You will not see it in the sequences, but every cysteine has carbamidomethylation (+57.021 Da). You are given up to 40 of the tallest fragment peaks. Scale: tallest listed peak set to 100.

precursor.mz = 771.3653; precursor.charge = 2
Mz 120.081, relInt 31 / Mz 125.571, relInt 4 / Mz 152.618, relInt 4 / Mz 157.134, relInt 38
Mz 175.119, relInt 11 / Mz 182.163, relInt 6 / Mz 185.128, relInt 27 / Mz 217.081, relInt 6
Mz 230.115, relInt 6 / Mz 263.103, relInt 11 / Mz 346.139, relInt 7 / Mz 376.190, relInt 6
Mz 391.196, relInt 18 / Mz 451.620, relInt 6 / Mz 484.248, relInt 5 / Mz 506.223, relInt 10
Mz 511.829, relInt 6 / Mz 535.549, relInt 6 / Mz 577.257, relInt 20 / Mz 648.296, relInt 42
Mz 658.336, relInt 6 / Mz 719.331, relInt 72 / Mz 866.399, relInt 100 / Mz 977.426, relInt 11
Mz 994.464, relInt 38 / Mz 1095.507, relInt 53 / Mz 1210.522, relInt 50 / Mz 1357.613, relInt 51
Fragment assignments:
ion	m/z
y1+	175.119
y3+	391.196
y4+	506.223
y5+	577.257
y6+	648.296
y7+	719.331
y8+	866.399
y9+	994.464
y10+	1095.507
y11+	1210.522
y12+	1357.613
b2+	185.128
y9-NH3+	977.426
a2+	157.134
int DT	217.081
int TQ	230.115
int FD	263.103
int LFD	376.190
immonium F	120.081
Proposed peptides: {"ALFDTQFAAADTDR": "near certain"}
Modified residues: none
Elemental formula: C67H100N18O24
Error: +0.2 ppm
Protein: Epidermal growth factor receptor substrate 15-like 1 (LOC113501223, A0A7E5WBN4)
Residues: 324-337
Neutral mass: 1540.716 Da

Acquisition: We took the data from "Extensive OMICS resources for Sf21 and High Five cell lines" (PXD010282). The study's record names Spodoptera frugiperda and Trichoplusia ni. Proteins were cut into peptides with trypsin. Charge deconvolution was applied to those fragments whose charge was readable.